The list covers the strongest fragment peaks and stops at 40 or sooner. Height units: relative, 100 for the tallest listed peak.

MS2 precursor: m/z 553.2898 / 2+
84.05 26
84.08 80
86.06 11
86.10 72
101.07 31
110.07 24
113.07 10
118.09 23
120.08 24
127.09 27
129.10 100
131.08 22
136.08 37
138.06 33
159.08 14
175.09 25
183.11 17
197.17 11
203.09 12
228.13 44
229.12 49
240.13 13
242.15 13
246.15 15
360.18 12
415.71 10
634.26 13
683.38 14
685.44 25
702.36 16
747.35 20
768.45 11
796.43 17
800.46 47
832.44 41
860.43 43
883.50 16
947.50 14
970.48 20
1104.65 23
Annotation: 118.09 (y1) | 246.15 (y2) | 685.44 (y6) | 800.46 (y7) | 947.50 (y8) | 159.08 (b2) | 634.26 (b6) | 747.35 (b7) | 860.43 (b8) | 228.13 (y2-H2O) | 229.12 (y2-NH3) | 883.50 (y8-CH4SO) | 796.43 (b8-CH4SO) | 970.48 (b9-H2O) | 131.08 (a2) | 832.44 (a8) | 84.05 (Imm-Q-NH3) | 86.10 (Imm-L/I) | 101.07 (Imm-Q)
Peptide call: GTM[+15.9949]DGRILQV, probability 99%
Formula: C45H80N14O16S; Monoisotopic mass: 1104.5597 Da; Share of listed intensity explained: 51%; Backbone bonds with an ion: 7 of 9; Protein: Macrophage-stimulating protein receptor (MST1R, Q04912); Location: 465-474; Organism: Homo sapiens; Observed mass: 1104.565 Da

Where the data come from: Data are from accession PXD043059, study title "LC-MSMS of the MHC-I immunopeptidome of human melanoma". Source organism: Homo sapiens. Sample conditions: extract: MHC class I immunoprecipitated peptides. Measurement was carried out with no protease digestion. The spectra were recorded on orbitrap.